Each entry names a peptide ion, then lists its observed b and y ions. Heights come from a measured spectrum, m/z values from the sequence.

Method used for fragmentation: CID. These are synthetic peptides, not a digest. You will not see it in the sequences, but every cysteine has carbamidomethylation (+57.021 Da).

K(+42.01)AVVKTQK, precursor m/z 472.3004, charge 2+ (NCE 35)
    147.11 14 y1
    220.65 2 b4++
    242.15 33 b2
    275.17 5 y2
    284.69 14 b5++
    302.19 3 y5++
    335.22 4 b6++
    341.22 55 b3
    376.22 27 y3
    387.25 18 y7++
    399.25 23 b7++
    440.29 100 b4
    504.31 28 y4
    568.38 6 b5
    603.38 59 y5
    669.43 8 b6
    702.45 70 y6
    773.49 15 y7
    797.49 30 b7

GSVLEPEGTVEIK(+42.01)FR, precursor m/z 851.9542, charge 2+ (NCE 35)
    322.19 2 y2
    357.21 2 b4
    467.77 9 y7++
    486.26 13 b5
    492.29 9 y3
    605.38 4 y4
    609.33 19 y10++
    673.85 4 y11++
    712.35 2 b7
    730.39 5 y12++
    734.42 8 y5
    769.37 1 b8
    779.93 1 y13++
    833.49 5 y6
    870.42 1 b9
    934.54 3 y7
    969.49 3 b10
    991.56 6 y8
    1098.53 2 b11
    1120.60 2 y9
    1211.62 5 b12
    1217.65 100 y10
    1346.70 10 y11
    1381.72 3 b13
    1459.78 1 y12
    1528.79 1 b14

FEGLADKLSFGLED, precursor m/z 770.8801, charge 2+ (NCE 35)
    263.09 16 y2
    277.12 14 b2
    334.14 18 b3
    376.17 7 y3
    381.20 2 b7++
    433.19 16 y4
    437.74 2 b8++
    447.22 22 b4
    454.74 2 y8++
    481.25 1 b9++
    512.25 5 y9++
    518.26 14 b5
    547.77 1 y10++
    554.79 2 b10++
    580.26 45 y5
    583.30 7 b11++
    604.31 2 y11++
    632.82 10 y12++
    633.29 21 b6
    639.84 16 b12++
    667.29 37 y6
    697.35 12 y13++
    704.36 100 b13++
    761.38 43 b7
    780.38 8 y7
    874.47 48 b8
    908.47 12 y8
    961.50 67 b9
    1023.50 42 y9
    1094.54 53 y10
    1108.57 47 b10
    1165.59 17 b11
    1207.62 3 y11
    1264.64 26 y12
    1278.67 68 b12

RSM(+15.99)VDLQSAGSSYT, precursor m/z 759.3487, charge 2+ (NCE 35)
    283.13 16 y2
    370.16 7 y3
    391.18 2 b3
    457.19 5 y4
    467.23 5 b8++
    490.24 14 b4
    502.75 9 b9++
    514.21 21 y5
    531.26 30 b10++
    574.77 19 b11++
    585.25 23 y6
    605.27 16 b5
    618.29 16 b12++
    672.28 63 y7
    699.82 67 b13++
    718.36 44 b6
    800.34 19 y8
    846.41 100 b7
    913.43 9 y9
    933.45 40 b8
    1004.48 95 b9
    1028.45 7 y10
    1061.50 28 b10
    1127.52 2 y11
    1148.54 44 b11
    1235.57 44 b12

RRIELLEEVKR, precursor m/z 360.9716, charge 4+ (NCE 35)
    157.11 2 b2++
    175.12 20 y1
    201.64 66 y3++
    266.17 6 y4++
    278.17 9 b4++
    303.21 37 y2
    304.19 6 b7+++
    313.21 2 b2
    330.69 1 y5++
    334.71 12 b5++
    387.23 4 y6++
    391.26 25 b6++
    402.28 10 y3
    426.29 2 b3
    428.93 5 y10+++
    443.77 5 y7++
    455.78 87 b7++
    520.30 100 b8++
    531.32 6 y4
    569.83 2 b9++
    660.37 2 y5

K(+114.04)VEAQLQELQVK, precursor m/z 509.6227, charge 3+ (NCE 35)
    147.11 4 y1
    244.17 1 y4++
    246.18 14 y2
    308.69 2 y5++
    335.68 25 b5++
    342.21 11 b2
    372.72 25 y6++
    374.24 20 y3
    392.22 82 b6++
    429.26 35 y7++
    456.25 72 b7++
    471.26 28 b3
    487.32 45 y4
    493.29 6 y8++
    520.77 27 b8++
    528.81 5 y9++
    542.29 8 b4
    577.31 15 b9++
    593.33 9 y10++
    616.37 100 y5
    641.34 33 b10++
    642.86 5 y11++
    670.35 71 b5
    690.88 33 b11++
    744.43 70 y6
    783.44 19 b6
    857.51 13 y7
    911.49 3 b7
    1040.54 1 b8

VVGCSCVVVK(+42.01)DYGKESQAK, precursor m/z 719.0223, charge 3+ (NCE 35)
    598.30 1 y10++
    647.84 2 y11++
    697.37 2 y12++
    747.40 2 y7
    826.92 3 y14++
    870.44 12 y15++
    950.45 2 y16++
    978.96 100 y17++
    1028.50 3 y18++